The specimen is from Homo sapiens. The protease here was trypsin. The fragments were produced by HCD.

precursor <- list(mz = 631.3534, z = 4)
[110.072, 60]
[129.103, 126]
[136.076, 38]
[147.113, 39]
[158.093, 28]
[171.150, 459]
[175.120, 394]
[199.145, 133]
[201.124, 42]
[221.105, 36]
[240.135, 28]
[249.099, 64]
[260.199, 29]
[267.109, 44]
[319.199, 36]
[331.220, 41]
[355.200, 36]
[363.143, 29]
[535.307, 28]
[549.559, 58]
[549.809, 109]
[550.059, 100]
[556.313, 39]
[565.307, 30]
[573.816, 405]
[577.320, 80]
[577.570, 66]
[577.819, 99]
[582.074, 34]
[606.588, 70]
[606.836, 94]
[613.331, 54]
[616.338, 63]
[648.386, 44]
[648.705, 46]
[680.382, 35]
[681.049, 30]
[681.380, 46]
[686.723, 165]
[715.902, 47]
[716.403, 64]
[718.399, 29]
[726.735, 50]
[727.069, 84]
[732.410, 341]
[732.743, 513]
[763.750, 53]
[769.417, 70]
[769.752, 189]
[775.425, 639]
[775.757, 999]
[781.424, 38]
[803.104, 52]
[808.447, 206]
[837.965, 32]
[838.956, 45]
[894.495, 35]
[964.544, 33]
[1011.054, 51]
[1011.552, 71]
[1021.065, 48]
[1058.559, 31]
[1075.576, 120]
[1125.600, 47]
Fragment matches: 175.120 [y1 +R], 535.307 [y4 +TMK], 648.386 [y5 +I], 616.338 [y9^2+], 680.382 [y10^2+ +K], 715.902 [y11^2+ +A], 781.424 [y12^2+ +M], 837.965 [y13^2+ +I], 648.705 [y15^3+ +IR], 686.723 [y16^3+ +N], 732.410 [y17^3+ +H], 549.559 [y17^4+], 775.425 [y18^3+ +E], 808.447 [y19^3+ +V], 606.588 [y19^4+], 199.145 [b2 +VV], 158.093 [y1-NH3], 1021.065 [y16-NH3^2+], 1075.576 [b9-NH3], 573.816 [b10-NH3^2+], 171.150 [a2], 249.099 [internal EH-H2O], 267.109 [internal EH], 110.072 [imm. H], 136.076 [imm. Y], 549.809 [y17^4+ isotope], 550.059 [y17^4+ 2nd isotope], 606.836 [y19^4+ isotope], 716.403 [y11^2+ isotope], 732.743 [y17^3+ isotope], 775.757 [y18^3+ isotope]
Proposed peptide: VVEHNIRIMAKYYTRITMKR (secure, 99%)
Modifications: none; Theoretical neutral mass: 2521.3774 Da; Mass error: +2.8 ppm; From protein: 26S proteasome non-ATPase regulatory subunit 12 (PSMD12, O00232); Protein positions: 358-377; Measured neutral mass: 2521.384 Da